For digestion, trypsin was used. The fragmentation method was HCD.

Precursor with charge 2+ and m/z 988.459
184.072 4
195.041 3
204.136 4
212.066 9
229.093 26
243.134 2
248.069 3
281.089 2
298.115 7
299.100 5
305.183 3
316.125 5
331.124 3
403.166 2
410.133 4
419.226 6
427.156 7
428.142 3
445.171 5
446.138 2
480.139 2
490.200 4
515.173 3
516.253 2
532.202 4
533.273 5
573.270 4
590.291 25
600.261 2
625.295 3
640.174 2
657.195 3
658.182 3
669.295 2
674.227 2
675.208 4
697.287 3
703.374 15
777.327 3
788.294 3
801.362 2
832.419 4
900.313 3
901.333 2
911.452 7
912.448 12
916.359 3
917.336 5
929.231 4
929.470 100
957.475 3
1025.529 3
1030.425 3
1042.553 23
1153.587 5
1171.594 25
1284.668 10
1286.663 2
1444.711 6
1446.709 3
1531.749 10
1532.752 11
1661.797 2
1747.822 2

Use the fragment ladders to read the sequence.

Since the precursor at m/z 988.459 has charge 2+, its neutral mass is 1974.903 Da.

y ions, from the C-terminus, starting at water plus a proton (19.018):
y2 204.136: +185.118 = perhaps G + K (order unknown)
y3 305.183: +101.047 = T
y4 419.226: +114.043 = N
y5 533.273: +114.047 = N
y6 590.291: +57.018 = G
y7 703.374: +113.083 = L/I
y8 832.419: +129.045 = E
y9 929.470: +97.051 = P
y10 1042.553: +113.083 = L/I
y11 1171.594: +129.041 = E
y12 1284.668: +113.074 = L/I
y13 1444.711: +160.043 = C(+57.02)
y14 1531.749: +87.038 = S
y16 1747.822: +216.073 = perhaps D + T, or E + S (order unknown)
Delta (MH+ - last y): 228.09 = perhaps M + P, or N + N (order unknown)

Reading from the N-terminal end, the b series starts at a proton (1.007):
b2 229.093: +228.086 = perhaps M + P, or N + N (order unknown)
b3 316.125: +87.032 = S
b4 445.171: +129.046 = E
b5 532.202: +87.031 = S

That gives [228.086 Da]SESC[Carbamidomethyl]LELPELGNNT[185.118 Da]; these steps do not settle the rest. Each L may be isoleucine.

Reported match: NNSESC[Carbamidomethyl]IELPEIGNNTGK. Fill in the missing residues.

The gap of 228.086 is NN, calculated 228.086.
The gap of 185.118 is GK, calculated 185.116.
The peptide's calculated mass is 1974.895 Da.

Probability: 99%
Fragment assignments:
y2 204.136
y3 305.183
y4 419.226
y5 533.273
y6 590.291
y7 703.374
y8 832.419
y9 929.470
y10 1042.553
y11 1171.594
y12 1284.668
y13 1444.711
y14 1531.749
y16 1747.822
b2 229.093
b3 316.125
b4 445.171
b5 532.202
y6-NH3 573.270
y9-H2O 911.452
y9-NH3 912.448
y10-NH3 1025.529
y11-H2O 1153.587
b2-NH3 212.066
b3-H2O 298.115
b3-NH3 299.100
b4-H2O 427.156
b4-NH3 428.142
b5-NH3 515.173
b6-H2O 674.227
b6-NH3 675.208
b7-NH3 788.294
b8-H2O 916.359
b8-NH3 917.336
b9-NH3 1030.425
int. IE 243.134
int. SC[Carbamidomethyl] 248.069
int. NSE 331.124
int. C[Carbamidomethyl]IE 403.166
int. ESC[Carbamidomethyl]I 490.200
int. C[Carbamidomethyl]IEL 516.253
int. PEIGNN 625.295
y14 iso1 1532.752